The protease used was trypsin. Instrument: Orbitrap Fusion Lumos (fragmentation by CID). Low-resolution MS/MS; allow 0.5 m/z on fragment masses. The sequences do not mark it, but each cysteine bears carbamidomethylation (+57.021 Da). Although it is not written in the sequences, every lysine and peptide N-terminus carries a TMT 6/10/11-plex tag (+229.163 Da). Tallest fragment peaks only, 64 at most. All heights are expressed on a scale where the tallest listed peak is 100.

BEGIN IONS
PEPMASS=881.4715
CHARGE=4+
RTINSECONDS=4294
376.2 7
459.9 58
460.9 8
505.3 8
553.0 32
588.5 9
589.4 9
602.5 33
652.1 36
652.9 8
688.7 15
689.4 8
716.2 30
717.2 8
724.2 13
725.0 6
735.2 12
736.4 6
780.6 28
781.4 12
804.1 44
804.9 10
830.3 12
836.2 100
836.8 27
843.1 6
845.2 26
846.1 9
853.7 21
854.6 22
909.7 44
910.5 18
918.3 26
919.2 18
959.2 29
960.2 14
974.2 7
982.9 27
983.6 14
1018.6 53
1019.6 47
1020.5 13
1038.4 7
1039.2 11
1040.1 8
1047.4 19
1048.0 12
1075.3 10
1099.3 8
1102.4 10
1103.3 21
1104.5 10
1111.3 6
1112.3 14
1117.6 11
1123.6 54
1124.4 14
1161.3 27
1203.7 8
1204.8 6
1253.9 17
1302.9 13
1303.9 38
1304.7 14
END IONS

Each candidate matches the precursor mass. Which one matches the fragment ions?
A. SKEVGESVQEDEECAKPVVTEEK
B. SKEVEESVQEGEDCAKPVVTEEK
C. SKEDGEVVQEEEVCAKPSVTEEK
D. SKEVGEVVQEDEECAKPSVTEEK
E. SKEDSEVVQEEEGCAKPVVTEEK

Answer: C (SKEDGEVVQEEEVCAKPSVTEEK).

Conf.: 0.99
Annotated peaks: {"376.2": "y1", "505.3": "y2", "1018.6": "y7", "688.7": "y8(2+)", "724.2": "y9(2+)", "804.1": "y10(2+)", "853.7": "y11(2+)", "982.9": "y13(2+)", "1047.4": "y14(2+)", "1111.3": "y15(2+)", "459.9": "b4(2+)", "553.0": "b6(2+)", "1203.7": "b7", "602.5": "b7(2+)", "652.1": "b8(2+)", "716.2": "b9(2+)", "780.6": "b10(2+)", "909.7": "b12(2+)", "959.2": "b13(2+)", "1039.2": "b14(2+)", "735.2": "y4 or y15-H2O(3+)", "836.2": "b11-H2O(2+) or b16(3+)", "918.3": "y12(2+) or b4", "1302.9": "b8 or y19(2+)", "1204.8": "b7 13C"}